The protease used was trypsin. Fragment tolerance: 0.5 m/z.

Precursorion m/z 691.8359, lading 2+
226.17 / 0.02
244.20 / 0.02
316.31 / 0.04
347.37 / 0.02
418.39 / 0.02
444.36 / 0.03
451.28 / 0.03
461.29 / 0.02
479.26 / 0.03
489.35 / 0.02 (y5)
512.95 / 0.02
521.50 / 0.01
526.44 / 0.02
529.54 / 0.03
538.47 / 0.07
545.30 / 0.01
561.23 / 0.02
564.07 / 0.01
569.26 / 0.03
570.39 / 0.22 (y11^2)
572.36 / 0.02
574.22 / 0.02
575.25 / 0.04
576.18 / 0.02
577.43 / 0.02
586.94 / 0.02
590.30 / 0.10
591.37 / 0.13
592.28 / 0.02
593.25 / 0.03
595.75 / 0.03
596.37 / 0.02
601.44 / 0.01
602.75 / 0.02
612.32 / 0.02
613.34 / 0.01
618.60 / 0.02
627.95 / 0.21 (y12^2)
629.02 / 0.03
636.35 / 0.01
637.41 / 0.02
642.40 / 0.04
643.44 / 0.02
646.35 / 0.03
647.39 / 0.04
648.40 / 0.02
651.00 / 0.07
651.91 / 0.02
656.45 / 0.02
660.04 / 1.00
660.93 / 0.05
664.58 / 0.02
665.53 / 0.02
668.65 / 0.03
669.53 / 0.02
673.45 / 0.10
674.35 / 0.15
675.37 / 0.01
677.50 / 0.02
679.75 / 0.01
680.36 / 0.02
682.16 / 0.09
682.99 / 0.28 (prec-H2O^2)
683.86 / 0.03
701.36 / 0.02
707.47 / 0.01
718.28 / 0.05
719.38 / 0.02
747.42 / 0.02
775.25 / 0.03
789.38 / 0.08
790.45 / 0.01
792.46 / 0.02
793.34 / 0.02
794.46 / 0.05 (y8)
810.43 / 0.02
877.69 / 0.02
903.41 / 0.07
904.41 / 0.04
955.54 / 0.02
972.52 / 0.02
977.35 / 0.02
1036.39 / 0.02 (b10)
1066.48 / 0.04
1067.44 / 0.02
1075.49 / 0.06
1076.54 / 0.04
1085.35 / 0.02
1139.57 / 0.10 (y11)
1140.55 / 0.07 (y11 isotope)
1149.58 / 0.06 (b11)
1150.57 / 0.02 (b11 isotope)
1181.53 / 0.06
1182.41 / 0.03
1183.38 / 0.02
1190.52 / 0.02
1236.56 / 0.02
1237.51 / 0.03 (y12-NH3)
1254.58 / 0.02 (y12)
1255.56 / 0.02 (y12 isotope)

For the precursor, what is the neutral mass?
Neutral mass = 2 × (m/z − 1.00728) = 1381.657 Da.

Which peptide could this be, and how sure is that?
KDPTM(+15.99)SAM(+15.99)AALSK
P(correct): 0.99

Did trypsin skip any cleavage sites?
n = 1; after K1.

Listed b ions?
b10 and b11.

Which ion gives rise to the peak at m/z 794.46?
The peak at m/z 794.46 comes from y8, that is, the last 8 residues (SAMAALSK), charge 1+.

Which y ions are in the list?
y5, y8, y11 and y12.